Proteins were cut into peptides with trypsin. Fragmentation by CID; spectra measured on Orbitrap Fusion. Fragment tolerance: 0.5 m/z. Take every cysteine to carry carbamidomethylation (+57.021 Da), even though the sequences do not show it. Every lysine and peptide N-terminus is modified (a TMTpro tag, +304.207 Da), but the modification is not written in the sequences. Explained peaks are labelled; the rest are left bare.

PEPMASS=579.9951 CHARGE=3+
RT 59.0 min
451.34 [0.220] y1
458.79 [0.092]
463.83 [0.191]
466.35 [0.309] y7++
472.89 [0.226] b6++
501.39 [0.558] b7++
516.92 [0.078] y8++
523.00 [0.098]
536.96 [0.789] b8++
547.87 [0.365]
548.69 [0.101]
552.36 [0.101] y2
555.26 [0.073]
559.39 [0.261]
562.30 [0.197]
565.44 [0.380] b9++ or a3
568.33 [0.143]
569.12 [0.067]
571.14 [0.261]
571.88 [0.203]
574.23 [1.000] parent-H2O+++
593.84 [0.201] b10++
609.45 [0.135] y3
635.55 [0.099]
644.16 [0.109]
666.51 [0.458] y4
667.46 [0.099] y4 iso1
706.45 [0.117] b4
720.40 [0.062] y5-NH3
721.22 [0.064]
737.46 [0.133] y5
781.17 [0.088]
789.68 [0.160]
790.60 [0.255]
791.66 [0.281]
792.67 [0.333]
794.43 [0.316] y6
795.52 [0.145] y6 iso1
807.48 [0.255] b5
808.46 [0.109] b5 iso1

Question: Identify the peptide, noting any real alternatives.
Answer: NSSITHGAGGTK [99%]

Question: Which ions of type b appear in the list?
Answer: b4, b5, b6, b7, b8 and b10.

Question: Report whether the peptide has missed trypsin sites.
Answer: Missed sites: 0.

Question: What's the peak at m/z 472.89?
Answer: m/z 472.89 is labelled b6++, which refers to the first 6 residues (NSSITH), charge 2+.

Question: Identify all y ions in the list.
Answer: y1, y2, y3, y4, y5, y6, y7 and y8.